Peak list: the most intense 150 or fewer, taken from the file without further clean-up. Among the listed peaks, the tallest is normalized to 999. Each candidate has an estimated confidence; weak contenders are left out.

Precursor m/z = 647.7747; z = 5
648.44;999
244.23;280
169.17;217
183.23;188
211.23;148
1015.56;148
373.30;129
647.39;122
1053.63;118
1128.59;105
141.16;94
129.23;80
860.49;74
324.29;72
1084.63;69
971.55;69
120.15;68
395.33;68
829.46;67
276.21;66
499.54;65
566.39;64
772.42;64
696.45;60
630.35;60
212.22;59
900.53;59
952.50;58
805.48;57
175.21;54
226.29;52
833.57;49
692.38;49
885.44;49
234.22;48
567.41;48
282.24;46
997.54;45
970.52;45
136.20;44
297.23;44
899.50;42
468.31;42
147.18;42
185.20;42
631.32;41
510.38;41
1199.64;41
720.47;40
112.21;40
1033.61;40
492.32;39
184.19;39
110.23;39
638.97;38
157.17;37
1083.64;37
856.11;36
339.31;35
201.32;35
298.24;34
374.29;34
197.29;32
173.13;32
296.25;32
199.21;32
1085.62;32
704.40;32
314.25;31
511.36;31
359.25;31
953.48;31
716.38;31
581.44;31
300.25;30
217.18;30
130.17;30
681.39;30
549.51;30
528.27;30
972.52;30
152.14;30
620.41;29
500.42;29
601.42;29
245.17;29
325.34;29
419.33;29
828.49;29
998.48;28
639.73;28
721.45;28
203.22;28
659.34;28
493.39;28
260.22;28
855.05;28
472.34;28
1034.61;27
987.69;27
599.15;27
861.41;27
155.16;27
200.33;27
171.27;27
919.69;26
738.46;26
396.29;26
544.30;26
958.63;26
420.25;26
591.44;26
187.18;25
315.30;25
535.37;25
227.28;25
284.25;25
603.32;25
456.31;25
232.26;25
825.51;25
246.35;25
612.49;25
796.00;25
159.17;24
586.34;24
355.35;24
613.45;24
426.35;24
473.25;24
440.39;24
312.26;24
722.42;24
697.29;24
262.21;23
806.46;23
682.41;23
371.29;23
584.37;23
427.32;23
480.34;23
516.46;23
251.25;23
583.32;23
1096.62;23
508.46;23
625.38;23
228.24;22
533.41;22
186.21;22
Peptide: QANLTPLLAILLHKLGFPVVVHGVSEDPTR
Match probability: 0.99
Chemical formula: C149H244N40O40; Cleavages seen: 12 of 29; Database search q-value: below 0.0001; Organism: Escherichia coli; Order taken from the database: Q1-N3, L4-T5, L8-K14, L15-V20, G23-V24, S25-D27
Peak labels:
110.23,imm. H
120.15,imm. F
175.21,y1
183.23,b2-NH3
276.21,y2
314.25,b3
373.30,y3
374.29,y3 13C
528.27,b5
625.38,b6
704.40,y6
738.46,b7
855.05,y16++
860.49,y8
861.41,y8 13C
997.54,y9
998.48,y9 13C
1096.62,y10

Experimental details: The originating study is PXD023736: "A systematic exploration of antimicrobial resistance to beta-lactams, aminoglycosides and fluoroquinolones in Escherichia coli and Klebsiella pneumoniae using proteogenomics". Origin (species): Escherichia coli. Peptides were produced with trypsin as the protease. The fragmentation method was HCD, and the measurements were made on Orbitrap Fusion Lumos. The fragment scans are low resolution (about ±0.5 m/z).